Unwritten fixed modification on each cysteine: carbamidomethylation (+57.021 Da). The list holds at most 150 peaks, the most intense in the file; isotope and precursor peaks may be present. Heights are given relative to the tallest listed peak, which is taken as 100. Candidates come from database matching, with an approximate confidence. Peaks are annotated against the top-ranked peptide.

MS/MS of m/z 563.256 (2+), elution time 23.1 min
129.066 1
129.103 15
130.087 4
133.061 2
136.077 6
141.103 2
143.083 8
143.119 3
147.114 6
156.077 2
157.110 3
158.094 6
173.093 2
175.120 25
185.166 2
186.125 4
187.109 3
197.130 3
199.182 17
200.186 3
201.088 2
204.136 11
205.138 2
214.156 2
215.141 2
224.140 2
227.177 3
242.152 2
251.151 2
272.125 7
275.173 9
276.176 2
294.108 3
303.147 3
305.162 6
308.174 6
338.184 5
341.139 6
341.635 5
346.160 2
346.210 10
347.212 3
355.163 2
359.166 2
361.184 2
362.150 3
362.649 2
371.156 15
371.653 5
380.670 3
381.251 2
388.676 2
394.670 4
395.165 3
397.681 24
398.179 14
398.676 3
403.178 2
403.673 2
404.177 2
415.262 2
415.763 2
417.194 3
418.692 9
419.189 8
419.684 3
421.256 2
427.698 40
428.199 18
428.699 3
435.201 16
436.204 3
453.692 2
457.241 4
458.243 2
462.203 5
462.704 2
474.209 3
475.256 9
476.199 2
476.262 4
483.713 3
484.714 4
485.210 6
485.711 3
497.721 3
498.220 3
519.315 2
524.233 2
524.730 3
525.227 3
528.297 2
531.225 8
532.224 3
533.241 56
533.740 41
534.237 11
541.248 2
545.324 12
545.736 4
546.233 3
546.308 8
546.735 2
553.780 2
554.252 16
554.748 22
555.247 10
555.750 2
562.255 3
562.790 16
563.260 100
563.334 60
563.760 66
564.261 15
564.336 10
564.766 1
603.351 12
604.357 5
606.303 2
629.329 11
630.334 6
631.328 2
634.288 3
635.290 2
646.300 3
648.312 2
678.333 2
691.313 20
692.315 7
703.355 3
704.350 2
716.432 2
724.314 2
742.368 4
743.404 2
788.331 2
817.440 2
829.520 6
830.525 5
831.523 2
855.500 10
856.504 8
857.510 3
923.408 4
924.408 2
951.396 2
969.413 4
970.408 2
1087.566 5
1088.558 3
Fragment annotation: none
ID: unknown

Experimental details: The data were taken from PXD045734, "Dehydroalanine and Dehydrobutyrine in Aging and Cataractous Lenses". The biological source of the sample is Homo sapiens. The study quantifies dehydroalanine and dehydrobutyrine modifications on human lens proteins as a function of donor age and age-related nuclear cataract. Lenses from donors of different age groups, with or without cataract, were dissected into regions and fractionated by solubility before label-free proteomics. The protein sample was treated with trypsin for digestion. Acquisition: HCD on Q Exactive.